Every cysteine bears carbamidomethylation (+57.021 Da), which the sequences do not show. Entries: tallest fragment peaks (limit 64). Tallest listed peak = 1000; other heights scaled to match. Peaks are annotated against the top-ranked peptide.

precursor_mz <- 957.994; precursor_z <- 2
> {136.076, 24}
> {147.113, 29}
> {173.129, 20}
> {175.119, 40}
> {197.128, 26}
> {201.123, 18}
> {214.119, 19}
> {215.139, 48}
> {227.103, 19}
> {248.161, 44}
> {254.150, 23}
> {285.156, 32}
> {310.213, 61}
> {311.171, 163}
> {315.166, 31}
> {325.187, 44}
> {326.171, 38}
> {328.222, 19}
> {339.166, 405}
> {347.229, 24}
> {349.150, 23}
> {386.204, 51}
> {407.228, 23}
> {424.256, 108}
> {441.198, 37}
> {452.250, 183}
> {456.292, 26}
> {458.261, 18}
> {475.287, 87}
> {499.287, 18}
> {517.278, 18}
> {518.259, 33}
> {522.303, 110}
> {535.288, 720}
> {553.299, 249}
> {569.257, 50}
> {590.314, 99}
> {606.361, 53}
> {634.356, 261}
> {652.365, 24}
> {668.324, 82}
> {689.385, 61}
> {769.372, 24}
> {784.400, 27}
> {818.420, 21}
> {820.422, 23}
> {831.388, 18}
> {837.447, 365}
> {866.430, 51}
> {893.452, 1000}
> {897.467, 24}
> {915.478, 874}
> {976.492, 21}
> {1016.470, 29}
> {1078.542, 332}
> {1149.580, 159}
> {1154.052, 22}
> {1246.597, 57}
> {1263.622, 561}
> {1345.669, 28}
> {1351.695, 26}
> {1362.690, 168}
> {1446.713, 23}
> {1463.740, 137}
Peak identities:
147.113	y_1
248.161	y_2
347.229	y_3
475.287	y_4
590.314	y_5
689.385	y_6
818.420	y_7
915.478	y_8
1078.542	y_9
1149.580	y_10
1263.622	y_11
1362.690	y_12
1463.740	y_13
339.166	b_3
452.250	b_4
553.299	b_5
652.365	b_6
837.447	b_8
458.261	y_4-NH3
897.467	y_8-H2O
1246.597	y_11-NH3
1345.669	y_12-NH3
1446.713	y_13-NH3
535.288	b_5-H2O
634.356	b_6-H2O
820.422	b_8-NH3
311.171	a_3
424.256	a_4
173.129	internal TV-CO
197.128	internal LT-H2O
201.123	internal TV
214.119	internal VN
215.139	internal LT
227.103	internal PE
285.156	internal VNA
310.213	internal LLT-H2O
315.166	internal TVN
326.171	internal PEV
328.222	internal LLT
349.150	internal NAY
386.204	internal TVNA
441.198	internal PEVD
569.257	internal PEVDQ
668.324	internal PEVDQV
136.076	Y immonium
Rank 1: [Gln->pyro-Glu]-QNLLTVNAYPEVDQVTK
Est. probability: 0.99
PTMs: cyclisation to pyroglutamate on the N-terminus; Elemental formula: C85H135N21O29; Calculated mass: 1913.9735 Da; Backbone bonds with an ion: 14 of 16; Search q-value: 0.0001; Source protein: Adenylate kinase 2 (adk2, P72641); Measured neutral mass: 1913.973 Da; Order taken from the database: Q1-L3

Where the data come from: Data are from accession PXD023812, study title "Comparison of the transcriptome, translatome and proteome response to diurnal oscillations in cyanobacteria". Taxonomy: Synechocystis sp. PCC 6803 substr. GT-I. Recorded for this sample: strain: PCC 6803 substrain GT-I; material: cells; medium: BG-11; setting: turbidostat photobioreactor, artificial day-night light regime, 7% CO2. Peptides were produced with trypsin as the protease. The fragmentation method was HCD, and the measurements were made on Q Exactive HF.